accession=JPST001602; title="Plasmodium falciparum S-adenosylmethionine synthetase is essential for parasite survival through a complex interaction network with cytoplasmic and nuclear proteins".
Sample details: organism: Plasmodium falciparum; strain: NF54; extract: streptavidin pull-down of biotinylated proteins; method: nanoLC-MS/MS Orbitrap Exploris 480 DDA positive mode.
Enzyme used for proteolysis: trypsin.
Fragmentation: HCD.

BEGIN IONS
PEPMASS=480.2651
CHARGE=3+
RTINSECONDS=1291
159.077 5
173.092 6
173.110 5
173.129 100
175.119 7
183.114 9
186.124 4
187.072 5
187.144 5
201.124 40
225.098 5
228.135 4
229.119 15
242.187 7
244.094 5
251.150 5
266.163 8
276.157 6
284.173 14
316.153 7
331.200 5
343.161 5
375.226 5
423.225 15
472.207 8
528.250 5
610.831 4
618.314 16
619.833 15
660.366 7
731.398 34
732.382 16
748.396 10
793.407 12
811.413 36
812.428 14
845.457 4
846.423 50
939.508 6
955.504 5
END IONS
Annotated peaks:
mz,ion
159.077,int GE-CO
173.129,a2
183.114,b2-H2O
187.072,int GE
201.124,b2
242.187,int IK
266.163,y2-H2O
284.173,y2
528.250,int PALMD
610.831,y11-H2O^2
619.833,y11^2
660.366,y12-H2O^2
793.407,y7-H2O
811.413,y7
939.508,y8
Suggested sequence: TVGEIKPALMDHK
Est. probability: 0.90
Alternatives: none found
Elemental formula: C63H107N17O19S; Matched intensity: 51%; Bond coverage: 4 of 12; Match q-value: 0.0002; Observed mass: 1437.773 Da; Order not shown by the fragments: T1-V2, G3-I5, P7-D11, H12-K13
Probably mixed in: IDINEVEK (2+, m/z 480.26): b2 229.119, y2 276.157, y3 375.226, y5 618.314, y6 731.398, y7 846.423